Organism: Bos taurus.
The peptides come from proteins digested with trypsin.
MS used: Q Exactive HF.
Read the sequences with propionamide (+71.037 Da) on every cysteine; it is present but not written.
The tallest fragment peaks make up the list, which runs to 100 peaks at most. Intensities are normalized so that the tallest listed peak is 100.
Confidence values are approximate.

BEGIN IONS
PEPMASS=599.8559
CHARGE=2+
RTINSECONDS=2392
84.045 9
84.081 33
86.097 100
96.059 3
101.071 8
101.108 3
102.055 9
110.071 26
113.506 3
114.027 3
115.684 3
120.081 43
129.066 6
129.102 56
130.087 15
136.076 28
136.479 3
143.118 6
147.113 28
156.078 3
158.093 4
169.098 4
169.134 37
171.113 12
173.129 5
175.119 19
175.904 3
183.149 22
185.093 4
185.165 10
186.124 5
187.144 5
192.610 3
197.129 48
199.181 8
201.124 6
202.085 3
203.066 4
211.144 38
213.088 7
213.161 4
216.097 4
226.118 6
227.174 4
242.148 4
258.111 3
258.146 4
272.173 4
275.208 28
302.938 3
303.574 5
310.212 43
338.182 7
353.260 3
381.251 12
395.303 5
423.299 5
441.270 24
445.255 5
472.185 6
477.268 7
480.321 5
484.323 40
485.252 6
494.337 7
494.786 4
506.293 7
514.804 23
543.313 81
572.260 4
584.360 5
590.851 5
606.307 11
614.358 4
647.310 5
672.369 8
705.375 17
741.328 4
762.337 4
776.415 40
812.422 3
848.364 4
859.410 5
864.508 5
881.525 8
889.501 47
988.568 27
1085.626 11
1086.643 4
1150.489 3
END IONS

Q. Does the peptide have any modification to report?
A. No, none.

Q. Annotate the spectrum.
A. 147.113 -> y1 | 275.208 -> y2 | 477.268 -> y4 | 606.307 -> y5 | 705.375 -> y6 | 776.415 -> y7 | 889.501 -> y8 | 445.255 -> y8++ | 988.568 -> y9 | 494.786 -> y9++ | 1085.626 -> y10 | 543.313 -> y10++ | 211.144 -> b2 | 310.212 -> b3 | 423.299 -> b4 | 494.337 -> b5 | 129.102 -> y1-H2O | 130.087 -> y1-NH3 | 183.149 -> a2 | 395.303 -> a4 | 590.851 -> precursor-H2O++ | 143.118 -> int. AV-CO | 169.134 -> int. PV-CO | 171.113 -> int. AV | 185.165 -> int. VI-CO | 197.129 -> int. PV | 203.066 -> int. SD | 213.161 -> int. VI | 381.251 -> int. PVIA | 480.321 -> int. PVIAV | 84.045 -> imm. E-H2O | 84.081 -> imm. K-NH3 | 86.097 -> imm. L/I | 101.108 -> imm. K | 102.055 -> imm. E

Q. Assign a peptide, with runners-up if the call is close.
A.
#1 IPVIAVESDKK: 0.99

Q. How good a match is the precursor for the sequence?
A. The mass error is +0.3 ppm, as the calculated m/z is 599.8557.